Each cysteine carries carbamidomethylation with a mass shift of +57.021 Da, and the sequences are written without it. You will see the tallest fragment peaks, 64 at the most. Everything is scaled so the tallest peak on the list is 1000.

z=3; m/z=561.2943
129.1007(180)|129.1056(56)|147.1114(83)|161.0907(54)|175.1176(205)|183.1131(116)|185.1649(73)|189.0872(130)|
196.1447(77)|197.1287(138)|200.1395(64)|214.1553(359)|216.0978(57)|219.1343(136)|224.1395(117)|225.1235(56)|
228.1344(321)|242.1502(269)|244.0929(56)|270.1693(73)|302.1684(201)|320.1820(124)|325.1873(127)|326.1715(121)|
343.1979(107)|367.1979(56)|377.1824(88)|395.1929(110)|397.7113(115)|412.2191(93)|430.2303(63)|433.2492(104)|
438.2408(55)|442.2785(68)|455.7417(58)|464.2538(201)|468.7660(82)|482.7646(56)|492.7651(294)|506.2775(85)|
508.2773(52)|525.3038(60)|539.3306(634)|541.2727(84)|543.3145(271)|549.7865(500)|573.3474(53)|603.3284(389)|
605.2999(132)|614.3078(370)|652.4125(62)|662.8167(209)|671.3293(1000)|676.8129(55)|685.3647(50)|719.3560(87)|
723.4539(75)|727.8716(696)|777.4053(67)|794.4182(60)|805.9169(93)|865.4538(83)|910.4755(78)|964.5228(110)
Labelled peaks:
* 175.12 = y1
* 573.35 = y4
* 464.25 = y8(2+)
* 492.77 = y9(2+)
* 549.79 = y10(2+)
* 614.31 = y11(2+)
* 671.33 = y12(2+)
* 727.87 = y13(2+)
* 777.41 = y14(2+)
* 805.92 = y15(2+)
* 228.13 = b3
* 685.36 = y5-NH3
* 910.48 = y8-NH3
* 455.74 = y8-NH3(2+)
* 541.27 = y10-NH3(2+)
* 605.30 = y11-H2O(2+)
* 662.82 = y12-NH3(2+)
* 719.36 = y13-NH3(2+)
* 200.14 = a3
* 216.10 = internal NE-CO
* 244.09 = internal NE
Plausible peptides:
#1 AGVLNENGPGAEELRR (high)
Calculated mass: 1680.8543 Da
Error: +4.0 ppm
Cleavages seen: 10 of 15
Source protein: 17-beta-hydroxysteroid dehydrogenase type 2 (HSD17B2, P37059)
Residues: 111-126
Taxon: Homo sapiens
Observed mass: 1680.861 Da

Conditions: Sample from Homo sapiens. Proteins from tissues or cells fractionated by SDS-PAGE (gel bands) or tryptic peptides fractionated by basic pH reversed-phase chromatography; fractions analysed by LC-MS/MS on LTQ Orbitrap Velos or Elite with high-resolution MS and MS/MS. The sample: clinical group: histologically normal; time: fetal; material: liver; extract: basic reversed-phase peptide fractionation; method: basic reversed-phase fractionation, LTQ Orbitrap Elite; fraction: 16. Spectra were acquired by HCD fragmentation.